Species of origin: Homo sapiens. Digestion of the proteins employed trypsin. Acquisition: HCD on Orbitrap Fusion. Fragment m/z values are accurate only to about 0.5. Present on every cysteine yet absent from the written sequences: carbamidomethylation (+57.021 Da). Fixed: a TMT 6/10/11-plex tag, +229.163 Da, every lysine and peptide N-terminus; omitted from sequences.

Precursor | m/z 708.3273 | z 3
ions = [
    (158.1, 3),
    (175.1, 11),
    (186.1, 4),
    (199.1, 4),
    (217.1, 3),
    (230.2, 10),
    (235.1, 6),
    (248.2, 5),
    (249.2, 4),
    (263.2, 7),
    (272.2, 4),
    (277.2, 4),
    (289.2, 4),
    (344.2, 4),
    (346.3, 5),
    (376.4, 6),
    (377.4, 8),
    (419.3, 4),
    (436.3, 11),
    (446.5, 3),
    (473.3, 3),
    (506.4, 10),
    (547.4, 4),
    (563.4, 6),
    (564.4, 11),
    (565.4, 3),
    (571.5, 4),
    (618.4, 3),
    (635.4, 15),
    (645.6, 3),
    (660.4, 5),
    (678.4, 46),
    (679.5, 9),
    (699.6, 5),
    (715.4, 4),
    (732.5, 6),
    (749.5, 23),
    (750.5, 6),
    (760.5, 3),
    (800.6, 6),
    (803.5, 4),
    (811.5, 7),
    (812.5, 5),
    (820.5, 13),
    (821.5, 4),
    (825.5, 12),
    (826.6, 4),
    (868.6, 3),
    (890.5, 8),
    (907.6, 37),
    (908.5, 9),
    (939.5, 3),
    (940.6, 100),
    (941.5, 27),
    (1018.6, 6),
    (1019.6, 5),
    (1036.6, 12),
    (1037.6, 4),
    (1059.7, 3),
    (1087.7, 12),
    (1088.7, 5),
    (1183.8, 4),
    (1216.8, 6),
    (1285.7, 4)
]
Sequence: FEGDFDFESANAQFNR - 99%
Elemental formula: C92[13C]4H132N23[15N]O31
Calculated mass: 2121.9595 Da
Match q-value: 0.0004
Measured neutral mass: 2121.960 Da
Fragment annotation: y1 = 175.1, y2 = 289.2, b1 = 377.4, y3-NH3 = 419.3, y3 = 436.3, b2 = 506.4, y4-NH3 = 547.4, b3 = 563.4, y4 = 564.4, y4 isotope = 565.4, y5-NH3 = 618.4, y5 = 635.4, b4-H2O = 660.4, b4 = 678.4, b4 isotope = 679.5, y6-NH3 = 732.5, y6 = 749.5, y6 isotope = 750.5, y7-NH3 = 803.5, y7 = 820.5, y7 isotope = 821.5, b5 = 825.5, b5 isotope = 826.6, y8-NH3 = 890.5, y8 = 907.6, y8 isotope = 908.5, b6 = 940.6, b6 isotope = 941.5, y9-H2O = 1018.6, y9 = 1036.6, y9 isotope = 1037.6, a7 = 1059.7, b7 = 1087.7, b7 isotope = 1088.7, y10 = 1183.8, b8 = 1216.8, b9-H2O = 1285.7